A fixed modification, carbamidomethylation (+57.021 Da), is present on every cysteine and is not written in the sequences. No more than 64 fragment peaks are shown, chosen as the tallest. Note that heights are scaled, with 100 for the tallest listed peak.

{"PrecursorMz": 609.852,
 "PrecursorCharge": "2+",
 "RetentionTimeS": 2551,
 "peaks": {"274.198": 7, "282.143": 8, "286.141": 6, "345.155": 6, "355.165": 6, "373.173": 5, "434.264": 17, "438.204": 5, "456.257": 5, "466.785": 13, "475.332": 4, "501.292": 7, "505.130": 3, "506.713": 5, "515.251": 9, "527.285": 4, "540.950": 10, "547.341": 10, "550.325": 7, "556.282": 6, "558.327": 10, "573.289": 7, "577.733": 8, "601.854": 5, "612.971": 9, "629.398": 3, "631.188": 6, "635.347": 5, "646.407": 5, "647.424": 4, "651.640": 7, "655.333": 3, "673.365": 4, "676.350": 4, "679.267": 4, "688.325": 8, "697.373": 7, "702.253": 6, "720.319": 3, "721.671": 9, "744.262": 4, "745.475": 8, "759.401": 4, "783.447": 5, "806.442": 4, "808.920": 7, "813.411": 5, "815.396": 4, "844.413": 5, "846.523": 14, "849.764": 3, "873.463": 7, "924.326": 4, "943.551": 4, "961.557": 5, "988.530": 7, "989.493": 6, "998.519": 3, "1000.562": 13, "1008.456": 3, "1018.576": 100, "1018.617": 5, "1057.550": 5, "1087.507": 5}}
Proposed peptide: SIGDTVVISVTK
Confidence in the match: high, 99%
Modified residues: none | Molecular formula: C53H95N13O19 | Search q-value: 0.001 | Neutral mass: 1217.689 Da | Cleavage: one end was not made by the enzyme
Peaks accounted for: {"internal IGD": 286.141, "b4-H2O": 355.165, "b4": 373.173, "y4": 434.264, "y5": 547.341, "b6": 573.289, "y6-NH3": 629.398, "y6": 646.407, "y7": 745.475, "y8": 846.523, "y9-H2O": 943.551, "y9": 961.557, "y10-H2O": 1000.562, "y10": 1018.576}

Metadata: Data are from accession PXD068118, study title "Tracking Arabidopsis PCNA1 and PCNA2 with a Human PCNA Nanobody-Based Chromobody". The sample comes from Arabidopsis thaliana. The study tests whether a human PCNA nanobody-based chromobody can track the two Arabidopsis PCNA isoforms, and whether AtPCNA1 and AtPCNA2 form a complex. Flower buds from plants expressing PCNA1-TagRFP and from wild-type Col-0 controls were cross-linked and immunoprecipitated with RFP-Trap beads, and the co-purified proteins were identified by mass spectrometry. Recorded for this sample: material: flower buds; genotype: pPCNA1-PCNA1-TagRFP expressing; treatment: pull-down with RFP-Trap; extract: formaldehyde cross-linked RFP-Trap immunoprecipitate. Proteolysis: trypsin. Measurements were performed with timsTOF Pro 2 as the instrument.